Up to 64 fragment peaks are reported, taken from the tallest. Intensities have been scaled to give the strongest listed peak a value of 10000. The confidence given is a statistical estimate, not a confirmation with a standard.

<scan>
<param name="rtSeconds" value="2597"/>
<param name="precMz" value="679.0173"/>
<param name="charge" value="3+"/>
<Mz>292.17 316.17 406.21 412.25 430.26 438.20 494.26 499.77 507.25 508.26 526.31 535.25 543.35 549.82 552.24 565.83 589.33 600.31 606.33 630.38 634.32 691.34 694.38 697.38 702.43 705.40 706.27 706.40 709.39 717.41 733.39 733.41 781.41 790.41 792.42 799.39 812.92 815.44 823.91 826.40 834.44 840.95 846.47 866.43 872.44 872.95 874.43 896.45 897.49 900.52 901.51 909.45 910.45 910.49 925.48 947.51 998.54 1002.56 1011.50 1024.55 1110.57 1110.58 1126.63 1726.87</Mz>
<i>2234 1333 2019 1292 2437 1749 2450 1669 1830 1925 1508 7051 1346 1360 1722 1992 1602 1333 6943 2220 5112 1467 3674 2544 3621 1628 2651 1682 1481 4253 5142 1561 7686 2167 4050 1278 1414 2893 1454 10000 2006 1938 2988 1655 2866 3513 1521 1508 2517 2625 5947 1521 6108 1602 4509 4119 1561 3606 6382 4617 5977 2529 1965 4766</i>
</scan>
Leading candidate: YKPPPNEVVTESSLTVM[Oxidation]K
Estimated confidence: 99%
Other candidates: none in contention
Chemical formula: C90H147N21O30S; Explained intensity: 52%; Protein match: Complement component 5 (c5, A0A8C9XJE4); Neutral mass: 2034.030 Da
Peaks accounted for:
826.40 → b7
781.41 → y7
535.25 → int PPPNE
1011.50 → y9
910.45 → y8
1110.57 → y10
634.32 → int PPPNEV
1726.87 → y16-NH3
1024.55 → b9
925.48 → b8
717.41 → y7-CH4SO
947.51 → y9-CH4SO
694.38 → y6
872.95 → y16^2 isotope
872.44 → y16^2
697.38 → b6
494.26 → y4
430.26 → y4-CH4SO
292.17 → b2
630.38 → y6-CH4SO
438.20 → int PPNE
589.33 → y5-H2O
823.91 → y15^2
812.92 → b15-H2O^2

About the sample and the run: Peptides were generated by digestion with trypsin. The mass spectrometer was timsTOF Pro.